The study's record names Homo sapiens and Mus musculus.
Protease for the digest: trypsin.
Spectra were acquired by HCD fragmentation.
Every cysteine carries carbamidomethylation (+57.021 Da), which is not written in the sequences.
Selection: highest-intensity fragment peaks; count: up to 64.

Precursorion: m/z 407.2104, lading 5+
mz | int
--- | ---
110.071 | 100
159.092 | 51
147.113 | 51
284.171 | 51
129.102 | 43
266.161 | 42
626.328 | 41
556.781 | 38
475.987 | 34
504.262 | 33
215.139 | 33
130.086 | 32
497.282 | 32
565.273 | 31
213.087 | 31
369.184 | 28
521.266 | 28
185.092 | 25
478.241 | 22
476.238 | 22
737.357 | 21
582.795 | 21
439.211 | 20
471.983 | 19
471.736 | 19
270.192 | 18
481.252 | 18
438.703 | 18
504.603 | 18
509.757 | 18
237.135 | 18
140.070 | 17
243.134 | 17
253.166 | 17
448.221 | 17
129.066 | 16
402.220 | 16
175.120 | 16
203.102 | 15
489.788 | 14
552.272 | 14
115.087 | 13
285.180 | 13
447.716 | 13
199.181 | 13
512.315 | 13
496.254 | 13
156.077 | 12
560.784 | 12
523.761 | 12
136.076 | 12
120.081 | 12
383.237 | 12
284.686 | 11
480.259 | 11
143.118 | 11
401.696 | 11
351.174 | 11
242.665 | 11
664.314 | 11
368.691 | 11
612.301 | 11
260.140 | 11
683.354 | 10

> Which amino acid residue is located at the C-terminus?
Lysine, i.e. K.

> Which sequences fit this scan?
1. IETWHKPDLGTQENVHK	99%

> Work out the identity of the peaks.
{"110.071": "imm(H)", "129.102": "y1-H2O", "130.086": "y1-NH3", "147.113": "y1", "159.092": "imm(W)", "185.092": "internal-PD-CO", "213.087": "internal-PD", "215.139": "a2", "237.135": "internal-VH", "243.134": "b2", "266.161": "y2-H2O", "284.171": "y2", "351.174": "internal-NVH", "368.691": "y6-H2O++", "369.184": "y6-NH3++", "383.237": "y3", "448.221": "y8-NH3++", "478.241": "internal-HKPD", "480.259": "y4-NH3", "497.282": "y4", "504.262": "y9-H2O++", "552.272": "b9-NH3++", "560.784": "b9++", "612.301": "internal-PDLGTQ", "626.328": "y5", "683.354": "y12++", "737.357": "y6-NH3"}

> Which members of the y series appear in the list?
y1, y2, y3, y4, y5 and y12.

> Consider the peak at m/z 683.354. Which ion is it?
Assignment for m/z 683.354: y12++, i.e. the last 12 residues (KPDLGTQENVHK), charge 2+.

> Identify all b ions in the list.
b2 and b9.

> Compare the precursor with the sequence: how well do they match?
Calculated m/z: 407.2108; error: -0.9 ppm.